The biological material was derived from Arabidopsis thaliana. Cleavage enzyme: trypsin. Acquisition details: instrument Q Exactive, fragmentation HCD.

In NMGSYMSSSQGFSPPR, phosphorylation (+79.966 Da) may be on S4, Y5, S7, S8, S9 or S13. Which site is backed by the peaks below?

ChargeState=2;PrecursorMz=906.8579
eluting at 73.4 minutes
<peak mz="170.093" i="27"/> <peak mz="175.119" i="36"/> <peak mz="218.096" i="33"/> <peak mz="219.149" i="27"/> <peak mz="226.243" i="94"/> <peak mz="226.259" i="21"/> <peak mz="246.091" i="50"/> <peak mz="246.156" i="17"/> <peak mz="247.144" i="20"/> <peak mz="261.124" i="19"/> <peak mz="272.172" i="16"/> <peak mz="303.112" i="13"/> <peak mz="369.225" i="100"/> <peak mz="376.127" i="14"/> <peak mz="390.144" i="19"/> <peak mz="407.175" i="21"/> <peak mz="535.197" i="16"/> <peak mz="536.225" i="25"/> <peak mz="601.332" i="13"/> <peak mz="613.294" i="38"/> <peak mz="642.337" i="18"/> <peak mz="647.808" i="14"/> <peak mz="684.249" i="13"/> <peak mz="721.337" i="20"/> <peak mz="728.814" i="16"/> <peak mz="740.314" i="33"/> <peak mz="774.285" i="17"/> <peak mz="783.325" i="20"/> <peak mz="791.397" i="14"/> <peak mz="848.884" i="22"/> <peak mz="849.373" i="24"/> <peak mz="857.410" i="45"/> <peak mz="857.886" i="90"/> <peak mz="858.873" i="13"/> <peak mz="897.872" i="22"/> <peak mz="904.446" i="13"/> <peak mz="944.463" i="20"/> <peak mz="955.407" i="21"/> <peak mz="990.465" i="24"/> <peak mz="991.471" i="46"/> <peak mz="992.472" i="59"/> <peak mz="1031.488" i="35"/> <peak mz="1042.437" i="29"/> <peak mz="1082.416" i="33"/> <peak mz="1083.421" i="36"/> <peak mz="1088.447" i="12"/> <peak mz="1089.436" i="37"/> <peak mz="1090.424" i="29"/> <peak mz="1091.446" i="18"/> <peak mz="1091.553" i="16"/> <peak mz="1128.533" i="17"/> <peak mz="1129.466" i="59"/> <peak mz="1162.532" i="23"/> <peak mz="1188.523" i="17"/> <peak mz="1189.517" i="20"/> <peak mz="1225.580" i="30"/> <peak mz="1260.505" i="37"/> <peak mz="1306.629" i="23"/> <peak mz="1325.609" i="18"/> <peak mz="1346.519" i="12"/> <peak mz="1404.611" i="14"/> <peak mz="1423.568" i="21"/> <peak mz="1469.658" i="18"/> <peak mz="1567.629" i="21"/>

y4+ at 536.225 and y6+ at 740.314 will fit S13 but will not fit S9. Placement on S13 fits y4+ at 536.225, y6+ at 740.314 and y8+ at 955.407; placement on S8 does not. S13 accounts for y4+ at 536.225, y6+ at 740.314 and y9+ at 1042.437, which S7 cannot do. site: S13 | peptide: NMGSYMSSSQGFS(ph)PPR.

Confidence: very strong
Ion assignments:
175.119: y1+
272.172: y2+
369.225: y3+
536.225: y4+
740.314: y6+
955.407: y8+
1042.437: y9+
1129.466: y10+
1260.505: y11+
1423.568: y12+
1567.629: y14+
246.091: b2+
303.112: b3+
390.144: b4+
684.249: b6+
642.337: y6-H3PO4+
944.463: y9-H3PO4+
1031.488: y10-H3PO4+
1162.532: y11-H3PO4+
1469.658: y14-H3PO4+
535.197: b5-H2O+
1346.519: b13-H3PO4+
218.096: a2+